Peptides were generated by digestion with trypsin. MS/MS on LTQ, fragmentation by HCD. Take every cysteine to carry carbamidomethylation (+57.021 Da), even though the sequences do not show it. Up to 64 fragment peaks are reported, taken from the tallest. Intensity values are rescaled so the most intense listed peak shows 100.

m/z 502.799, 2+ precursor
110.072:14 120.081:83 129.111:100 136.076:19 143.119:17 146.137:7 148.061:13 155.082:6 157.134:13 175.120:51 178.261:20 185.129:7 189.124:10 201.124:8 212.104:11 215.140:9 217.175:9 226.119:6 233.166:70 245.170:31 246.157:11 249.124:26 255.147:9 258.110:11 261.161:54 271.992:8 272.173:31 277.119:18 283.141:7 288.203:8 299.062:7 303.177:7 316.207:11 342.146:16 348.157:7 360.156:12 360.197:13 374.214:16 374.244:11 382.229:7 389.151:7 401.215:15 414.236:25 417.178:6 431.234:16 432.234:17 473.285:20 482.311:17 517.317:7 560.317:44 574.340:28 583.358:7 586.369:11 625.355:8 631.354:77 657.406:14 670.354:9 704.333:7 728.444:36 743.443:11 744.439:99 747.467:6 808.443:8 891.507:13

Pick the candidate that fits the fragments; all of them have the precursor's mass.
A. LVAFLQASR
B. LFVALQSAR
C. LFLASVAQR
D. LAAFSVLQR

LFLASVAQR, option C.

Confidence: firm
Interpreted peaks: 120.081 -> immonium F; 157.134 -> internal-LA-CO; 175.120 -> y1+; 185.129 -> internal-LA; 233.166 -> a2+; 261.161 -> b2+; 303.177 -> y2+; 374.214 -> y3+; 374.244 -> b3+; 473.285 -> y4+; 560.317 -> y5+; 631.354 -> y6+; 744.439 -> y7+; 891.507 -> y8+